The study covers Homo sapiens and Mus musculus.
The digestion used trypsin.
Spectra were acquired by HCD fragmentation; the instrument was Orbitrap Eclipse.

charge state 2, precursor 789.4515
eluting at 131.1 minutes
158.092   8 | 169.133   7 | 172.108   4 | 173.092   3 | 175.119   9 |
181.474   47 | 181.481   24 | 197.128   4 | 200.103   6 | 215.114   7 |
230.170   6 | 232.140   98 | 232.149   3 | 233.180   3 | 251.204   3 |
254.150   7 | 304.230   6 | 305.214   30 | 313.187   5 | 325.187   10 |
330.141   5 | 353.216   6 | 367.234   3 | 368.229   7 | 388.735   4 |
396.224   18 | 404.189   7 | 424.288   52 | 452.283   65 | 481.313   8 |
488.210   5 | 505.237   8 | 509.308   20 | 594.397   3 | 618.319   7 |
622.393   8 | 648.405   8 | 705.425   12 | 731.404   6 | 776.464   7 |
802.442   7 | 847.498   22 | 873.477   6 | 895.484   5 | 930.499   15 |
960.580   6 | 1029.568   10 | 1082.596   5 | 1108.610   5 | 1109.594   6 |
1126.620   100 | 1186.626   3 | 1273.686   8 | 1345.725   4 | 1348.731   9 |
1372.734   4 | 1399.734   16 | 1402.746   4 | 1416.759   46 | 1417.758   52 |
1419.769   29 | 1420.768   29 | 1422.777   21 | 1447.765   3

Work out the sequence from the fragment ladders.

Precursor record: m/z 789.4515 | charge 2+ | neutral mass 1576.888 Da.

The y series goes from the C-terminus, and its starting value is water plus a proton (19.018):
y1 175.119: +156.101 = R
y2 232.140: +57.021 = G
y4 404.189: +172.049 = a gap that may be D + G (this step gives no order)
y5 505.237: +101.048 = T
y6 618.319: +113.082 = L/I
y7 731.404: +113.085 = L/I
y8 802.442: +71.038 = A
y9 873.477: +71.035 = A
y10 930.499: +57.022 = G
y11 1029.568: +99.069 = V
y12 1126.620: +97.052 = P
Whole peptide (MH+) minus the last y ion: 451.28 = F with the terminal +304.21

Take a proton (1.007) as the start and read the b series from the N-terminus:
b1 452.283: +451.276 = F with the terminal +304.21
b3 648.405: +196.122 = a gap that may be P + V (this step gives no order)
b4 705.425: +57.020 = G
b5 776.464: +71.039 = A
b6 847.498: +71.034 = A
b7 960.580: +113.082 = L/I

Combined: [+304.2071]-FPVGAALLT{172.049}GR. These steps give only the mass of each gap. Read L as L or I.

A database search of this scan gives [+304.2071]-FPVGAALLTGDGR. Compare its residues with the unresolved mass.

GD weighs 172.048, for the gap of 172.049.
Its calculated mass is 1576.890 Da, and the precursor gives 1576.888.

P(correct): 0.99
What each peak is: 158.09 (y1-NH3), 169.13 (int(PV-CO)), 175.12 (y1), 197.13 (int(PV)), 200.10 (int(GAA)), 215.11 (y2-NH3), 232.14 (y2), 254.15 (int(PVG)), 305.21 (whole tag), 313.19 (int(GAAL)), 325.19 (int(PVGA)), 330.14 (y3-NH3), 396.22 (int(PVGAA)), 404.19 (y4), 424.29 (a1), 452.28 (b1), 488.21 (y5-NH3), 505.24 (y5), 509.31 (int(PVGAAL)), 618.32 (y6), 648.41 (b3), 705.43 (b4), 731.40 (y7), 776.46 (b5), 802.44 (y8), 847.50 (b6), 873.48 (y9), 930.50 (y10), 960.58 (b7), 1029.57 (y11), 1108.61 (y12-H2O), 1109.59 (y12-NH3), 1126.62 (y12)